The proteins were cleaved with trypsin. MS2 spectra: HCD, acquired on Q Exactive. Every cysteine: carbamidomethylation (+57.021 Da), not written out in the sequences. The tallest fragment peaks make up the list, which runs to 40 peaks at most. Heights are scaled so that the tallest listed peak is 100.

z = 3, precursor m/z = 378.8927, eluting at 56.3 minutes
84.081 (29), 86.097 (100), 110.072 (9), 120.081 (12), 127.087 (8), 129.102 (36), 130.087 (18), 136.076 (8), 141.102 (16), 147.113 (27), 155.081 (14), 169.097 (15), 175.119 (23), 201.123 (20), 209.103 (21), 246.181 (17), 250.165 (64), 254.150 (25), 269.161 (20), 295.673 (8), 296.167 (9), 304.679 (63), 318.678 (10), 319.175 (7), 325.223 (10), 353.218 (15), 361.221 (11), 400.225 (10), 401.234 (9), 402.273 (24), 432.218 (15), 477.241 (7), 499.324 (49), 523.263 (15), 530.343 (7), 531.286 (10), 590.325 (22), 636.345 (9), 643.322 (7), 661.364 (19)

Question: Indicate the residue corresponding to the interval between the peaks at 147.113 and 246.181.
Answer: Peak-to-peak difference 99.068; matches valine (V), residue mass 99.068.

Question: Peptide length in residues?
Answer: It contains 11 residues.

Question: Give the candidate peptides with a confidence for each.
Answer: AHKGELPGVVK
Confidence: very strong, 99%
Other contenders: none in contention

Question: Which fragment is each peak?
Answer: 86.10 (L/I immonium), 250.17 (y5 2+), 499.32 (y5), 129.10 (y1-H2O), 84.08 (K-NH3 immonium), 147.11 (y1), 254.15 (internal PGV), 402.27 (y4), 209.10 (b2), 130.09 (y1-NH3), 246.18 (y2), 523.26 (b5), 353.22 (internal PGVV), 155.08 (internal PG), 318.68 (b6 2+), 636.35 (b6), 110.07 (H immonium), 127.09 (internal PG-CO)

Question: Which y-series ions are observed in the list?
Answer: y1, y2, y4 and y5.